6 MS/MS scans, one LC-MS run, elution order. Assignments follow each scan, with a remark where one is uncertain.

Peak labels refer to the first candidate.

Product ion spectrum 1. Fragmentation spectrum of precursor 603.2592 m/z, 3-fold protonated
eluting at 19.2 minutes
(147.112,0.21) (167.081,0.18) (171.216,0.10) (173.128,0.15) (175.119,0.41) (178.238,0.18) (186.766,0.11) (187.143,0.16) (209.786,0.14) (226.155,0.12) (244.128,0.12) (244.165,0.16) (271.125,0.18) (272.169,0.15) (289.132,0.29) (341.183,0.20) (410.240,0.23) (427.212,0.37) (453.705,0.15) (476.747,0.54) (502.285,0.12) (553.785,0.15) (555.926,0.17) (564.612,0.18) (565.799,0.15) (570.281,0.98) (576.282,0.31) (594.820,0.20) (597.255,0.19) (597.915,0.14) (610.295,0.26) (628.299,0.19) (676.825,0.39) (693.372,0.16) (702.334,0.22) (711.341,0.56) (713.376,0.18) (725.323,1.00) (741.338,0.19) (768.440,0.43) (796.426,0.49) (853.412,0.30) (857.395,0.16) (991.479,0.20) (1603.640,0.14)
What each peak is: 175.119 (y1), 610.295 (y5), 725.323 (y6), 853.412 (y7), 427.212 (y7++), 476.747 (y8++), 628.299 (y11++), 676.825 (y12++), 289.132 (b2), 711.341 (y13-H3PO4++), 271.125 (b2-H2O), 597.255 (prec-H2O+++), 244.128 (internal-KD)
Top candidate: C[Carbamidomethyl]KS[Phospho]PTSDVKDNSFSR
Confidence in the match: almost certain, 99%
Alternative assignments: n/a
Modifications: carbamidomethylation on C1 and phosphorylation on S3
Precursor error: -2.8 ppm
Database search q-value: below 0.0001
Species: Mus musculus

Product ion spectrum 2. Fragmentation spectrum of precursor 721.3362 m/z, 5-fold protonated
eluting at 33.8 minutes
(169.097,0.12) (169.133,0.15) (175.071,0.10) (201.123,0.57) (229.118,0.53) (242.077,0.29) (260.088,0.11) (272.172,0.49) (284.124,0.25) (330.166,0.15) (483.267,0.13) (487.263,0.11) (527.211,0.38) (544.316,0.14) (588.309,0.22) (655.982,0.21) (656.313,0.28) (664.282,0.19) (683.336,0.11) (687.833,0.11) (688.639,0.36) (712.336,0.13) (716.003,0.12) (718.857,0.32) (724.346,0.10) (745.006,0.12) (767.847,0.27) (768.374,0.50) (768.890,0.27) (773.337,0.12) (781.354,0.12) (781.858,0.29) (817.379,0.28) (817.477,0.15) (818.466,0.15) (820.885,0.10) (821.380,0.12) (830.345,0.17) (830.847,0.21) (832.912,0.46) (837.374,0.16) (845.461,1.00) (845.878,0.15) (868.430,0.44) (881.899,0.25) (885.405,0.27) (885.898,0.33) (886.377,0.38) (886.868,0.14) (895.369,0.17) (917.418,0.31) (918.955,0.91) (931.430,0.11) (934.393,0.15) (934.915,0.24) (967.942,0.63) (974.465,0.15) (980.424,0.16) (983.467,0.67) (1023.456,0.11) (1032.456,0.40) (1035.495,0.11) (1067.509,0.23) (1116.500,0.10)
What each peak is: 544.316 (y5), 934.393 (y17++), 1032.456 (y19++), 688.639 (y19+++), 1116.500 (y21++), 483.267 (b5), 845.461 (b9), 820.885 (y16-H3PO4++), 885.405 (y17-H3PO4++), 983.467 (y19-H3PO4++), 1023.456 (y19-H2O++), 1067.509 (y21-H3PO4++), 284.124 (internal-PAD), 527.211 (internal-PADGAD), 821.380 (y16-H3PO4++ isotope)
Top candidate: ASAPRPPPAPADGADPAPVEESEARPDGEGS[Phospho]PSKGR
Confidence in the match: about even, 50%
Alternative assignments: ASAPRPPPAPADGADPAPVEES[Phospho]EARPDGEGSPSKGR - less likely, 5%

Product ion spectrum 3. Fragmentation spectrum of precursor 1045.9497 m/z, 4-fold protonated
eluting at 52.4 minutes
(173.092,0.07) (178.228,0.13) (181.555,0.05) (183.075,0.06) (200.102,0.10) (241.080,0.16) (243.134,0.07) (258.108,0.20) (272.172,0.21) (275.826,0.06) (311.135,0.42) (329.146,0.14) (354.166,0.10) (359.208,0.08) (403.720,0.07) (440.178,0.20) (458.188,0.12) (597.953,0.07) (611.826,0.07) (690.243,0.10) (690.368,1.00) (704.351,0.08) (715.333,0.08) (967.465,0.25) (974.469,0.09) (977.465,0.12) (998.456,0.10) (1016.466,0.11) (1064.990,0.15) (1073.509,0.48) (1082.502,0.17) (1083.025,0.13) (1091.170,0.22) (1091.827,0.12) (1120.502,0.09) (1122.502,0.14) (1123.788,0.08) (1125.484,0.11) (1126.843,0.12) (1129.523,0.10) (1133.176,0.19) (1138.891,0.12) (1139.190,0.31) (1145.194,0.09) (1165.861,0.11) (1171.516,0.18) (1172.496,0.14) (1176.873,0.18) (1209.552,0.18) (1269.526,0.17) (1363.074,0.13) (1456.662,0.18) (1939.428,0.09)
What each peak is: 272.172 (y2), 359.208 (y3), 690.368 (y6), 1016.466 (y18++), 1122.502 (y20++), 329.146 (b3), 458.188 (b4), 967.465 (y18-H3PO4++), 1073.509 (y20-H3PO4++), 1171.516 (y21-NH3++), 183.075 (b2-H2O), 311.135 (b3-H2O), 440.178 (b4-H2O), 173.092 (a2), 200.102 (internal-AQ), 243.134 (internal-EL), 258.108 (internal-QE)
Top candidate: EAQELGS[Phospho]PEDRLQDSSDPDTGSEEEVSSRLS[Phospho]PPHSPR
Confidence in the match: less likely, 15%
Alternative assignments: EAQELGSPEDRLQDS[Phospho]SDPDTGSEEEVSSRLS[Phospho]PPHSPR - less likely, 10%; EAQELGSPEDRLQDSS[Phospho]DPDTGSEEEVSSRLS[Phospho]PPHSPR - less likely, 5%

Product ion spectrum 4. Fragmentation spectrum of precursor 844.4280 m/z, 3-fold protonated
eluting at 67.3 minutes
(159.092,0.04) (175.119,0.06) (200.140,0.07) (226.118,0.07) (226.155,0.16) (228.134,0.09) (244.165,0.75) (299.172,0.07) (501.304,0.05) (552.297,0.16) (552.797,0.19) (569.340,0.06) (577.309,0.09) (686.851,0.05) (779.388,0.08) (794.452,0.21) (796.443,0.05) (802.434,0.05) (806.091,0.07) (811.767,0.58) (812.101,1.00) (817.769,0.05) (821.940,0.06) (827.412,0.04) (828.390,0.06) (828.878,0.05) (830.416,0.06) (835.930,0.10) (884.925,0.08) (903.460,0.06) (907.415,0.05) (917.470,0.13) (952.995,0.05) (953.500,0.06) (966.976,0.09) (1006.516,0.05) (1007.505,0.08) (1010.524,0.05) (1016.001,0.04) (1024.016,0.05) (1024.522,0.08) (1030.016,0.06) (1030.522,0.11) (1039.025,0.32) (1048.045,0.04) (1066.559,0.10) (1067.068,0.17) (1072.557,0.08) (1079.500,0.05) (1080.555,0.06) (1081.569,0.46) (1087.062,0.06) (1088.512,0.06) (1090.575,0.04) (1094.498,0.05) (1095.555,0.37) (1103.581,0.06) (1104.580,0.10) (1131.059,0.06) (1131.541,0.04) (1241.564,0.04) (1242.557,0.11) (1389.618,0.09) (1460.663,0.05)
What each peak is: 244.165 (y2), 501.304 (y5), 802.434 (y15++), 577.309 (b5), 828.390 (b15++), 884.925 (b16++), 1016.001 (b18++), 226.155 (y2-H2O), 830.416 (b8-H3PO4), 686.851 (b13-H3PO4++), 779.388 (b15-H3PO4++), 835.930 (b16-H3PO4++), 917.470 (b17-H3PO4++), 1010.524 (b19-H3PO4++), 1039.025 (b20-H3PO4++), 1079.500 (b20-NH3++), 1095.555 (b21-H3PO4++), 811.767 (prec-H3PO4+++), 299.172 (internal-ANL), 812.101 (prec-H3PO4+++ isotope)
Top candidate: VSYARPSS[Phospho]ASIRDANLYVSGLPK
Confidence in the match: about even, 40%
Alternative assignments: VSYARPS[Phospho]SASIRDANLYVSGLPK - less likely, 35%; VSYARPSSAS[Phospho]IRDANLYVSGLPK - less likely, 10%

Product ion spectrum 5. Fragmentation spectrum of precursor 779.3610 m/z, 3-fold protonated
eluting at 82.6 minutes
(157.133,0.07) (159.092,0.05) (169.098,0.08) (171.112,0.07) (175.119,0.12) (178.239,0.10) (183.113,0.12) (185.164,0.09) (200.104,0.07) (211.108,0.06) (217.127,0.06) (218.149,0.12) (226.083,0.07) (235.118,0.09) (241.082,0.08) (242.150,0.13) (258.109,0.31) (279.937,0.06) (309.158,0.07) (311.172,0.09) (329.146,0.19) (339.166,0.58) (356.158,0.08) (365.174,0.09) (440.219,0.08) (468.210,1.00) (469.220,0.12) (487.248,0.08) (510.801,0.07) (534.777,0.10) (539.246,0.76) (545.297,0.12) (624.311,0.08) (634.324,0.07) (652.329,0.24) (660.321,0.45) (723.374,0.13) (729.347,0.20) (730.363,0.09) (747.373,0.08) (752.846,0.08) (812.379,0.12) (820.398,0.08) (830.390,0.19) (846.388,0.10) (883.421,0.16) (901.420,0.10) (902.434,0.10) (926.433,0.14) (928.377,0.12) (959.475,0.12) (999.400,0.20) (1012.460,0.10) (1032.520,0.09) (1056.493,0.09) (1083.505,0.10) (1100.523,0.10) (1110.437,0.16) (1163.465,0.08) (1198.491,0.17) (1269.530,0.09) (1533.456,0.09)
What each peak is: 218.149 (y2), 660.321 (y6), 928.377 (y8), 999.400 (y9), 1198.491 (y11), 1269.530 (y12), 211.108 (b2), 339.166 (b3), 468.210 (b4), 539.246 (b5), 652.329 (b6), 723.374 (b7), 729.347 (y7-H3PO4), 365.174 (y7-H3PO4++), 830.390 (y8-H3PO4), 901.420 (y9-H3PO4), 1110.437 (y10-NH3), 1100.523 (y11-H3PO4), 926.433 (y19-NH3++), 634.324 (b6-H2O), 183.113 (a2), 311.172 (a3), 171.112 (internal-GI), 200.104 (internal-AQ), 242.150 (internal-IAG), 258.109 (internal-QE), 329.146 (internal-QEA)
Top candidate: [Gln->pyro-Glu]-QVQEAIAGISSAAQATS[Phospho]PTDEAK
Confidence in the match: almost certain, 98%
Alternative assignments: n/a
Modifications: cyclisation to pyroglutamate on the N-terminus and phosphorylation on S17
Precursor error: +1.3 ppm
Species: Mus musculus

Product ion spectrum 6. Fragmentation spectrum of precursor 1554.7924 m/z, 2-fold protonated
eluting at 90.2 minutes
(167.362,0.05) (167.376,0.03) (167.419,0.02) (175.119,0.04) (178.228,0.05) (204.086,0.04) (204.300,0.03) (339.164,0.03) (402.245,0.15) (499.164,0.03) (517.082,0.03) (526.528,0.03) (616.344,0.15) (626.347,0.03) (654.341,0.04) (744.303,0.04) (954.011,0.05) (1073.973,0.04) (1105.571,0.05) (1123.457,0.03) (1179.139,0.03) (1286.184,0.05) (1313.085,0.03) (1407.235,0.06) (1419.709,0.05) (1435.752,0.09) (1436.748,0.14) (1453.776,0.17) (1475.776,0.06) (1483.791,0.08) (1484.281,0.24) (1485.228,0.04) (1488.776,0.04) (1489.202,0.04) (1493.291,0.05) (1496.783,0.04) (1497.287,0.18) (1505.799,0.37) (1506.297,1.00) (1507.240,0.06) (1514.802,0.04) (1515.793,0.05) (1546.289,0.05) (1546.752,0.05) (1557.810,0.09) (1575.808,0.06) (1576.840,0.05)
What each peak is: 175.119 (y1), 402.245 (y3), 616.344 (y5), 1453.776 (y12), 954.011 (y16++), 654.341 (b6), 1435.752 (y12-H2O), 1436.748 (y12-NH3), 1179.139 (y21-H3PO4++), 1557.810 (b15-H3PO4), 626.347 (a6), 1505.799 (prec-H3PO4++), 1546.289 (prec-NH3++), 1506.297 (prec-H3PO4++ isotope)
Top candidate: TPLENVPGNLS[Phospho]PIKDPDRLLQDVDINR
Confidence in the match: about even, 60%
Alternative assignments: n/a

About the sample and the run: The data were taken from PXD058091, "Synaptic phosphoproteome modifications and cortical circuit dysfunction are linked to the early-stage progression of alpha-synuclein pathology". Sample species: Mus musculus. Sample details: strain: C57; material: sensorimotor cortex homogenate; treatment: alpha-synuclein preformed fibrils; time: 3 months post-injection; extract: phosphopeptide enrichment (PolyMAC). Cleavage enzyme: trypsin. Instrument: Orbitrap Fusion Lumos; fragmentation: HCD.